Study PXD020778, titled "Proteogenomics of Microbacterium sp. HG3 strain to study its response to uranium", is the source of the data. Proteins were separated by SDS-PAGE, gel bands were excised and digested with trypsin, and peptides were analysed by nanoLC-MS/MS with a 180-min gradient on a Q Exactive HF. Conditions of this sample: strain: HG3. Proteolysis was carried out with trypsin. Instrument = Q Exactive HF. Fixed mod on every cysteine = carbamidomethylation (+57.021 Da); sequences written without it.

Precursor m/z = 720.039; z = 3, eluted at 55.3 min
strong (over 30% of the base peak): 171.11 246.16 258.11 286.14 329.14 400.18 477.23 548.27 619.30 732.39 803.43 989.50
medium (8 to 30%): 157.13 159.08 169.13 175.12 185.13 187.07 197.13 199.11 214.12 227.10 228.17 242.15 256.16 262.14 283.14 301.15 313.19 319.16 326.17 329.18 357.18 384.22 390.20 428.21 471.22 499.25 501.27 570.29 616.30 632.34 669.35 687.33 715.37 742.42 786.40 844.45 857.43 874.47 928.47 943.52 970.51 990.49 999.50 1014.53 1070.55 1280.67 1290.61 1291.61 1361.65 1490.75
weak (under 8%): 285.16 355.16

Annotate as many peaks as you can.
int AL-CO = 157.13; int AS = 159.08; b2 = 171.11; int AL = 185.13; int AD = 187.07; int AAA = 214.12; int VK = 228.17; int AAV = 242.15; int AAL = 256.16; int ADA = 258.11; y2 = 262.14; int AAAA = 285.16; b3 = 286.14; y3-H2O = 301.15; int AAAV = 313.19; y3 = 319.16; int ADAA = 329.14; a4 = 329.18; b4 = 357.18; y4 = 390.20; b5 = 428.21; y5 = 477.23; b6 = 499.25; y6 = 548.27; b7 = 570.29; y7 = 619.30; b8 = 669.35; y8 = 732.39; y9-NH3 = 786.40; y9 = 803.43; y10-NH3 = 857.43; y10 = 874.47; y21-NH3²⁺ = 928.47; y11 = 989.50; b12 = 1070.55; y14 = 1290.61; y14 iso1 = 1291.61; y15 = 1361.65

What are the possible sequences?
{"VADAAAAVKADSVDAALAASAGDK": "99%"}

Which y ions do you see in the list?
y2, y3, y4, y5, y6, y7, y8, y9, y10, y11, y14 and y15.

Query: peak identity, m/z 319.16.
m/z 319.16 is y3: the last 3 residues (GDK), charge 1+.